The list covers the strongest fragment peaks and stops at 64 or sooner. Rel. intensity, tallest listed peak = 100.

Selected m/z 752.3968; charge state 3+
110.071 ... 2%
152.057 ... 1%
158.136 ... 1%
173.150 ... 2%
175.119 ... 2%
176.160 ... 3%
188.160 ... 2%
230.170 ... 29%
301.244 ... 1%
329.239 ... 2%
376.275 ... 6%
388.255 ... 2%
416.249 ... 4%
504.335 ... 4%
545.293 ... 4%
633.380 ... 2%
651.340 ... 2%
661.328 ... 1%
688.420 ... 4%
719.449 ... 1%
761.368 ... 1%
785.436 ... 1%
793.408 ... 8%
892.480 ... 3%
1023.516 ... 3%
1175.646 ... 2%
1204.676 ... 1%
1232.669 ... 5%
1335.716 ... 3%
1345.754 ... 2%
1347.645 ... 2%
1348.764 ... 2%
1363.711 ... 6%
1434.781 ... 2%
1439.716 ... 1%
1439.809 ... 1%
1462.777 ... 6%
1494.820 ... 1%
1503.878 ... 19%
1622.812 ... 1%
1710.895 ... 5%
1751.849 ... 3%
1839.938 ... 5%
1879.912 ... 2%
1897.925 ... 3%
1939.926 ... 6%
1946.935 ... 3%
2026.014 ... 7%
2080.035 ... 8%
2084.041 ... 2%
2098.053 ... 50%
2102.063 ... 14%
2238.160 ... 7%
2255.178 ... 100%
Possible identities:
* [TMT6plex]-WESENK[TMT6plex]MVC[Carbamidomethyl]EQK[TMT6plex] | very strong
Modified residues: a TMT 6/10/11-plex tag on the N-terminus, a TMT 6/10/11-plex tag on K6, carbamidomethylation on C9 and a TMT 6/10/11-plex tag on K12 | Intensity explained: 58% | Neutral mass: 2254.169 Da | Stretches of unproven order: S3-E4, N5-K6
Annotation: 2255.178: parent; 230.170: cleaved tag; 793.408: y4; 1363.711: b7; 376.275: y1; 1462.777: b8; 1839.938: y11; 1232.669: b6; 1710.895: y10; 504.335: y2; 545.293: b2; 416.249: b1; 892.480: y5; 1751.849: b10; 1335.716: a7; 1023.516: y6; 1434.781: a8; 633.380: y3; 1879.912: b11; 388.255: a1; 1204.676: a6; 1494.820: y8; 761.368: b4; 1622.812: b9

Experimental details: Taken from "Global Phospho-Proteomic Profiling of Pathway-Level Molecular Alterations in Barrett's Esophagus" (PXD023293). organism=Homo sapiens. The sample: material: esophageal biopsy; multiplexed: Barrett's esophagus, paired adjacent normal and non-Barrett's control biopsies. Protease: trypsin. The mass spectrometer was Q Exactive HF-X. These are deconvoluted peaks, so an ion of higher charge, the precursor included, can appear at its 1+ m/z.